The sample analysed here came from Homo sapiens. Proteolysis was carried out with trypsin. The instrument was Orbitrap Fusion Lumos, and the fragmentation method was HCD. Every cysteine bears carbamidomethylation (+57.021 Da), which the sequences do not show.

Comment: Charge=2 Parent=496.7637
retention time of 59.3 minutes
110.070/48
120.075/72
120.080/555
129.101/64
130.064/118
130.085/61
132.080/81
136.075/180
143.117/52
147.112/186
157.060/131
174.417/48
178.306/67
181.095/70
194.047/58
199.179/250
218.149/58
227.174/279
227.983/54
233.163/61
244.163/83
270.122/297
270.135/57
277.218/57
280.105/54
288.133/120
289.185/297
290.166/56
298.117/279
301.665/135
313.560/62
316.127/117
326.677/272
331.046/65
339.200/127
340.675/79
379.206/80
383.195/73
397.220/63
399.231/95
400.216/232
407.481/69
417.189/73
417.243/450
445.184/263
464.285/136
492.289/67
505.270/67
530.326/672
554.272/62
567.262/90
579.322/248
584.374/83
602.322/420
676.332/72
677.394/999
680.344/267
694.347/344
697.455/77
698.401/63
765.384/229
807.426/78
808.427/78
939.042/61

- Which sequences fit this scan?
  EWFLQAAK
Posterior probability: 0.99

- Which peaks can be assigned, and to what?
  - 120.080: Imm-F
- 129.101: y1-H2O
- 130.085: y1-NH3
- 147.112: y1
- 218.149: y2
- 288.133: a2
- 289.185: y3
- 298.117: b2-H2O
- 316.127: b2
- 339.200: y6++
- 399.231: y4-H2O
- 400.216: y4-NH3
- 417.243: y4
- 445.184: b3-H2O
- 530.326: y5
- 677.394: y6

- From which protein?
  Glucose-6-phosphate isomerase (GPI, P06744), residues 227 to 234.

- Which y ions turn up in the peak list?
  y1, y2, y3, y4, y5 and y6.